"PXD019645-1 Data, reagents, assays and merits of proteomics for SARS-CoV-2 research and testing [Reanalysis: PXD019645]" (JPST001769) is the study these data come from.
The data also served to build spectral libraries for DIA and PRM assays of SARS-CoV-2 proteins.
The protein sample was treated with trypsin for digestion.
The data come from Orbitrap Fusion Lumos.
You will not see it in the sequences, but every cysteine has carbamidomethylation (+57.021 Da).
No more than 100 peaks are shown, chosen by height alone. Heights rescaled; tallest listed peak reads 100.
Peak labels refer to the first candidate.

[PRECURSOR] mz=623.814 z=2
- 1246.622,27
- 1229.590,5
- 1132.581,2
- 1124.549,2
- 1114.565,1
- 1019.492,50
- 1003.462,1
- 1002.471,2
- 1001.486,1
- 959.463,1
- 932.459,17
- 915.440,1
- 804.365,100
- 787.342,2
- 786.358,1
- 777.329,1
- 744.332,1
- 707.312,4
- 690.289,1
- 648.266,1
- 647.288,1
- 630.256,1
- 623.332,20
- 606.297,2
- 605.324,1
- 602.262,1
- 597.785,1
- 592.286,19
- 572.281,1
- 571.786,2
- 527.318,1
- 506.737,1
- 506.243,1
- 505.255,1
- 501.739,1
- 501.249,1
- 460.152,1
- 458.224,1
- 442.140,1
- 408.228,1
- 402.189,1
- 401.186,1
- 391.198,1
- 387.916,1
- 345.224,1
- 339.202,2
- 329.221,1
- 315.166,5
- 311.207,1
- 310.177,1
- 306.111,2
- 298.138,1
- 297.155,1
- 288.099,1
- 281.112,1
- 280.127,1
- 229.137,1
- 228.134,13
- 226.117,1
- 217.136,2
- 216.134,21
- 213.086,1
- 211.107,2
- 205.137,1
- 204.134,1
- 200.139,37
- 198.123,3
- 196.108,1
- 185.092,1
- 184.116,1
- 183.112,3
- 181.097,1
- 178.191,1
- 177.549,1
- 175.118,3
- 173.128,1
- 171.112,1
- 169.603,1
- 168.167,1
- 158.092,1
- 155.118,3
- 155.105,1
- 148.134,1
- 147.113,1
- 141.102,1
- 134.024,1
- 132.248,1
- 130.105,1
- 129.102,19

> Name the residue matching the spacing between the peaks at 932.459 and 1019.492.
Between the peaks lies a gap of 87.033, matching serine (S), for which the residue mass is 87.032.

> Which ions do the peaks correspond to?
175.12 y1, 345.22 y3, 505.26 y4, 592.29 y5, 707.31 y6, 804.37 y7, 932.46 y8, 1019.49 y9, 1132.58 y10, 228.13 b2, 315.17 b3, 158.09 y1-NH3, 690.29 y6-NH3, 786.36 y7-H2O, 787.34 y7-NH3, 915.44 y8-NH3, 458.22 y8-NH3++, 1001.49 y9-H2O, 1002.47 y9-NH3, 501.25 y9-H2O++, 501.74 y9-NH3++, 1114.57 y10-H2O, 211.11 b2-NH3, 297.16 b3-H2O, 298.14 b3-NH3, 200.14 a2, 1246.62 precursor, 171.11 int GL, 185.09 int PD-CO, 198.12 int SK-H2O, 213.09 int PD, 216.13 int SK, 460.15 int PDSC, 630.26 int PDSCGL, 217.14 int SK isotope, 229.14 b2 isotope

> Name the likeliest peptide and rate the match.
NISKPDSCGLR 0.99